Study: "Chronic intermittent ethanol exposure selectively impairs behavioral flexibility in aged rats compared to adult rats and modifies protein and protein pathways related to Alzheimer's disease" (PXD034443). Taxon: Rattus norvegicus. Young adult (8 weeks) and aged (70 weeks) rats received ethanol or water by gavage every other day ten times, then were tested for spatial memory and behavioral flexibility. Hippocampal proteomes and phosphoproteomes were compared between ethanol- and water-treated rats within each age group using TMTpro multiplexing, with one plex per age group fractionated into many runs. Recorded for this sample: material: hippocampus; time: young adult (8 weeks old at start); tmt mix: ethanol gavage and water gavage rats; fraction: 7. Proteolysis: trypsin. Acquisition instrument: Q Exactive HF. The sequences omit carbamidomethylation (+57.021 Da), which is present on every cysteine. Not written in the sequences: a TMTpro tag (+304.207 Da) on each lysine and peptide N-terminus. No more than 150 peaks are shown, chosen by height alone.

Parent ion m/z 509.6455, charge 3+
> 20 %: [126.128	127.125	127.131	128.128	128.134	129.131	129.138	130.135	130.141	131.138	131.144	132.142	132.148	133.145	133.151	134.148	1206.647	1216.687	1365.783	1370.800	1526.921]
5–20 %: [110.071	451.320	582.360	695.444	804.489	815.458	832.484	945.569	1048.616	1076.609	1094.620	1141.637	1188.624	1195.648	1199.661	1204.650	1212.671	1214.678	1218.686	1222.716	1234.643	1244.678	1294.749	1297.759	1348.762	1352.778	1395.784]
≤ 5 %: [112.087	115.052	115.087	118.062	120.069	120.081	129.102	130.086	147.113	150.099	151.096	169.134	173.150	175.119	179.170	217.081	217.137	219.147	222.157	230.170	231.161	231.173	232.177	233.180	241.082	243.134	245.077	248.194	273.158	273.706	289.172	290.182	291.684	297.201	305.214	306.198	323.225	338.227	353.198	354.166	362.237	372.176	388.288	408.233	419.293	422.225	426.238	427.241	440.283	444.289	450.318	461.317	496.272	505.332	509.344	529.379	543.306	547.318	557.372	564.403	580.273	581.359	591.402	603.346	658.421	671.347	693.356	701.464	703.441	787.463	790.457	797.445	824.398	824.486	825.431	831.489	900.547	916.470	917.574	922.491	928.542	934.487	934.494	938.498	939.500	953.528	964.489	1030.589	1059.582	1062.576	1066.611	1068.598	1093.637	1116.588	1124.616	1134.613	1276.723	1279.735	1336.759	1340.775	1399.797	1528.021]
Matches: {"RLEEIMK": "60%", "RLEELMK": "35%"}
Precursor neutral mass: 1525.915 Da
Assigned peaks under the best match:
- 112.087: immonium R-NH3
- 126.128: tag reporter
- 127.125: tag reporter
- 127.131: tag reporter
- 128.128: tag reporter
- 128.134: tag reporter
- 129.131: tag reporter
- 129.138: tag reporter
- 130.135: tag reporter
- 130.141: tag reporter
- 131.138: tag reporter
- 131.144: tag reporter
- 132.142: tag reporter
- 132.148: tag reporter
- 133.145: tag reporter
- 133.151: tag reporter
- 134.148: tag reporter
- 231.161: b1²⁺
- 291.684: y2²⁺
- 305.214: whole tag
- 408.233: b4-NH3²⁺
- 451.320: y1
- 461.317: b1
- 557.372: b2-NH3
- 582.360: y2
- 695.444: y3
- 703.441: b3
- 804.489: a4
- 815.458: b4-NH3
- 824.486: y4
- 832.484: b4
- 917.574: a5
- 928.542: b5-NH3
- 945.569: b5
- 953.528: y5
- 1048.616: a6
- 1059.582: b6-NH3
- 1066.611: y6
- 1076.609: b6
- 1526.921: precursor